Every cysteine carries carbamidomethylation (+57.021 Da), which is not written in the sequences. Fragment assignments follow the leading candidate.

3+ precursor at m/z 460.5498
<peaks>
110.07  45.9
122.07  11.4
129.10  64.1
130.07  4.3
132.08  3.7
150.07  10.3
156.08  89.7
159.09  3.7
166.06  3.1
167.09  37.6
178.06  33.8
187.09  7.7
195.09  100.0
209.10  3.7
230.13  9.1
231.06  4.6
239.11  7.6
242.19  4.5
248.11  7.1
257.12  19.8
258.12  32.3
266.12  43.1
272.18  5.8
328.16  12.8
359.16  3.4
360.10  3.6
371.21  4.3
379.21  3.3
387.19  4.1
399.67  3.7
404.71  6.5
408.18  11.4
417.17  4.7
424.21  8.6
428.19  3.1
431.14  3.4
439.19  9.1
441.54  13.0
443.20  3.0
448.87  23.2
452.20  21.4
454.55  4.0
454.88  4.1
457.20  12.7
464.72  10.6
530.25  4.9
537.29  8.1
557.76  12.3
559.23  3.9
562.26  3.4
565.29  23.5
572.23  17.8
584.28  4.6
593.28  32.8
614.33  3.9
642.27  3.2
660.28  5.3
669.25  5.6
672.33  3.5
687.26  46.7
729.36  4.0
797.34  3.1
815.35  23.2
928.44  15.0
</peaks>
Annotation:
110.07 imm. H
156.08 y1
159.09 imm. W
167.09 a2
195.09 b2
209.10 internal HA
230.13 internal AW-CO
231.06 internal DD
239.11 y2-H2O
242.19 internal LK
248.11 b3-H2O
257.12 y2
258.12 internal AW
266.12 b3
328.16 y3
359.16 internal KDD
360.10 internal DDE
371.21 internal AWL
399.67 y7-NH3^2
404.71 b7^2
408.18 y7^2
424.21 a4
431.14 internal DDEA
439.19 y4-H2O
441.54 y11^3
452.20 b4
454.55 prec-H2O^3
454.88 prec-H2O^3 M+1
457.20 y4
464.72 y8^2
537.29 a5
557.76 y9^2
562.26 b10^2
565.29 b5
572.23 y5
584.28 y10-H2O^2
593.28 y10^2
669.25 y6-H2O
687.26 y6
797.34 y7-H2O
815.35 y7
928.44 y8
Peptide matches:
  GHAWLKDDEATH [99%]
Mods: none | Elemental formula: C60H86N18O20 | Intensity explained: 77% | Bonds covered: 11 of 11 | Protein: RUN and FYVE domain-containing protein 1 (RUFY1, Q96T51) | Position in protein: 636-647 | Species: Homo sapiens | Stretches of unproven order: none

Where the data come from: The specimen is from Homo sapiens. Fragmentation by HCD.